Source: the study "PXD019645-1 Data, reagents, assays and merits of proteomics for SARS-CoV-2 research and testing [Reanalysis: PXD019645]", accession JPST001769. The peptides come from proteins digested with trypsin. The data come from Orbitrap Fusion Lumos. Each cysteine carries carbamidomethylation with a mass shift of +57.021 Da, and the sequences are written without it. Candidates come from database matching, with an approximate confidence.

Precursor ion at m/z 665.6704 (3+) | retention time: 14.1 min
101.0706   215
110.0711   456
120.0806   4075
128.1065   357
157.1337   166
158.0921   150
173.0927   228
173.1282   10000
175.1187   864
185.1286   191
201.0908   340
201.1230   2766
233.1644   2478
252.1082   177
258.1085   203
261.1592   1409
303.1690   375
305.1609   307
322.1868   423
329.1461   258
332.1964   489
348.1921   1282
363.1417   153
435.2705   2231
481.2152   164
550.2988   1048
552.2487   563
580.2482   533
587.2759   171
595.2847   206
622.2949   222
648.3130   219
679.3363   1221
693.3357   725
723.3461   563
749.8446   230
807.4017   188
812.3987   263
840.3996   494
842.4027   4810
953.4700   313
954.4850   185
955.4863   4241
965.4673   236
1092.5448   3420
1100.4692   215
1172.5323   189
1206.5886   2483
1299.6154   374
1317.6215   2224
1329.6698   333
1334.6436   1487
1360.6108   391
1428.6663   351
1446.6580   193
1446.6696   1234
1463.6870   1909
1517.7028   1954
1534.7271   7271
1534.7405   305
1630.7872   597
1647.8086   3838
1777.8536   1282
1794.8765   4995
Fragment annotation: 175.1187 y1, 322.1868 y2, 435.2705 y3, 550.2988 y4, 679.3363 y5, 842.4027 y6, 955.4863 y7, 1092.5448 y8, 1206.5886 y9, 1334.6436 y10, 1463.6870 y11, 1534.7271 y12, 1647.8086 y13, 1794.8765 y14, 954.4850 y15²⁺, 201.1230 b2, 348.1921 b3, 158.0921 y1-NH3, 305.1609 y2-NH3, 595.2847 y9-NH3²⁺, 1317.6215 y10-NH3, 1446.6696 y11-NH3, 1517.7028 y12-NH3, 1630.7872 y13-NH3, 1777.8536 y14-NH3, 1428.6663 b12-NH3, 173.1282 a2, 157.1337 LA-CO internal, 185.1286 LA internal, 233.1644 IF-CO internal, 252.1082 NH internal, 258.1085 EQ internal, 261.1592 IF internal, 329.1461 AEQ internal, 332.1964 FLA internal, 101.0706 immonium Q, 110.0711 immonium H, 120.0806 immonium F
Shortlist: {"SIFLAEQNHLYEDLFR": "almost certain"}
Precursor error: -0.2 ppm | Intensity explained: 90% | Cleavages seen: 15 of 15 | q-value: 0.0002 | Measured neutral mass: 1993.989 Da | Order not fixed by the main ion series: none